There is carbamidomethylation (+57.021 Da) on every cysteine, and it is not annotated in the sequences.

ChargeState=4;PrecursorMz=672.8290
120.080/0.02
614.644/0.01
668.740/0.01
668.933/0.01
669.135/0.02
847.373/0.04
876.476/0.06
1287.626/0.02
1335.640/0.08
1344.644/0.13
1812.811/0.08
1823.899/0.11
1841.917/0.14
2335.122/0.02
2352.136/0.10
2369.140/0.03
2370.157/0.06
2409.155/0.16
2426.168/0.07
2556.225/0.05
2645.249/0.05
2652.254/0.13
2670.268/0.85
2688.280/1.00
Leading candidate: GGFGPGKMDSRGEHRQDRRERPY (low, 60%)
Assigned peaks: imm F (120.080), y14^3 (614.644), b9 (847.373), y6 (876.476), y21^2 (1287.626), parent^2 (1344.644), b17 (1812.811), y14-H2O (1823.899), y14 (1841.917), y19-H2O (2352.136), y19 (2370.157), y20-H2O (2409.155), y21-H2O (2556.225), parent (2688.280)

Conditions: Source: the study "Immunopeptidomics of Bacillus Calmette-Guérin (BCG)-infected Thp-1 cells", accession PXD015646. Experimental condition: organism: Homo sapiens infected with Mycobacterium bovis BCG; strain: THP-1; material: macrophage-like cells (PMA-differentiated); treatment: infection with BCG-GFP; extract: HLA class I-bound peptides (W6/32 immunoprecipitation); fraction: pooled odd HPLC fractions. Prep note: protease digestion skipped. The instrument was Orbitrap Fusion Lumos.